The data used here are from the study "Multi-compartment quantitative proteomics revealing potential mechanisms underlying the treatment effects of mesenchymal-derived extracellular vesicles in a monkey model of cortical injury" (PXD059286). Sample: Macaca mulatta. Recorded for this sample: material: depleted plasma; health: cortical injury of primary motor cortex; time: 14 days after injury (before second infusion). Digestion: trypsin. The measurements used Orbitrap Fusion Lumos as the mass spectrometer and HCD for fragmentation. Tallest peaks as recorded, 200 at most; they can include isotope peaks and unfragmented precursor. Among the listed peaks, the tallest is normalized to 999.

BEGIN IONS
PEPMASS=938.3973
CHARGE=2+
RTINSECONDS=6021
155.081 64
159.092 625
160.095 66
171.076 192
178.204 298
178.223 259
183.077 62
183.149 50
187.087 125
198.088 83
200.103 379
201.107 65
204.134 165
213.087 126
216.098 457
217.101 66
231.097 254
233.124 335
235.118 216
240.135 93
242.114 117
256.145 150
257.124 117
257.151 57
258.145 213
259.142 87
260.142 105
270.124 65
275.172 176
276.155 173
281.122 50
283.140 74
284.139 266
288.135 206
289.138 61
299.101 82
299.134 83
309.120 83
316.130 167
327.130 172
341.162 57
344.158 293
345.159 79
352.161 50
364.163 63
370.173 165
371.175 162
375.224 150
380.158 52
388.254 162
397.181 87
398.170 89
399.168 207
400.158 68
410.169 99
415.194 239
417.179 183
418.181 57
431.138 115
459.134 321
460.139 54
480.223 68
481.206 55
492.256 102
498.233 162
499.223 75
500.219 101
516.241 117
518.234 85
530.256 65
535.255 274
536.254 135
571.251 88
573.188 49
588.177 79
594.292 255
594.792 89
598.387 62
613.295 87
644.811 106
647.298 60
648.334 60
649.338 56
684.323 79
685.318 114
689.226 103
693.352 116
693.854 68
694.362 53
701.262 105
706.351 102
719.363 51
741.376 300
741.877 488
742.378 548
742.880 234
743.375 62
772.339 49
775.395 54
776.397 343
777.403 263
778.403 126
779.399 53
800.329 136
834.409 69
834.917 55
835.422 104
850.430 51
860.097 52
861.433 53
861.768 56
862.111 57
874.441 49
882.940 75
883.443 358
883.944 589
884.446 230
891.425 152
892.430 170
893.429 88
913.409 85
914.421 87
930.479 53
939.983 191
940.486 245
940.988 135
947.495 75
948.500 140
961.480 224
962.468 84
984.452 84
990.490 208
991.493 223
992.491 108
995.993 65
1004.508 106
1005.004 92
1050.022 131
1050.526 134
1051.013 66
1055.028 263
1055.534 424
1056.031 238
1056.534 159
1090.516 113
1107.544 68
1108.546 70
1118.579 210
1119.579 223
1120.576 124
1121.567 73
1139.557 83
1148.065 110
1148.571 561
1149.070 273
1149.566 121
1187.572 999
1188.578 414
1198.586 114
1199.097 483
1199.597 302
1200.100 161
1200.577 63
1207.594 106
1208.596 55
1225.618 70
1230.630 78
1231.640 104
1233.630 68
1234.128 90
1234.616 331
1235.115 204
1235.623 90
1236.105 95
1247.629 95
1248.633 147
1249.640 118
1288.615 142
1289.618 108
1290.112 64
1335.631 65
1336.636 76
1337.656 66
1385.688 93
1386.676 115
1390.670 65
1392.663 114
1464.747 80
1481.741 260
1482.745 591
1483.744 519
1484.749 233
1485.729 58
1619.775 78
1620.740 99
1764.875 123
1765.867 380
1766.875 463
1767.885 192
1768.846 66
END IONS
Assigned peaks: 204.134 is y2 +GK; 275.172 is y3 +A; 388.254 is y4 +L; 961.480 is y9; 1090.516 is y10 +E; 1187.572 is y11 +P; 594.292 is y11^2; 1288.615 is y12 +T; 644.811 is y12^2; 459.134 is b3 +C[Pyro-carbamidomethyl]EW; 588.177 is b4 +E; 689.226 is b5 +T; 258.145 is y3-NH3; 431.138 is a3; 159.092 is imm W; 160.095 is imm W M+1; 460.139 is b3 M+1; 594.792 is y11^2 M+1; 1188.578 is y11 M+1; 1289.618 is y12 M+1
Sequence: C[Pyro-carbamidomethyl]EWETPEGC[Carbamidomethyl]EQVLAGK [moderate]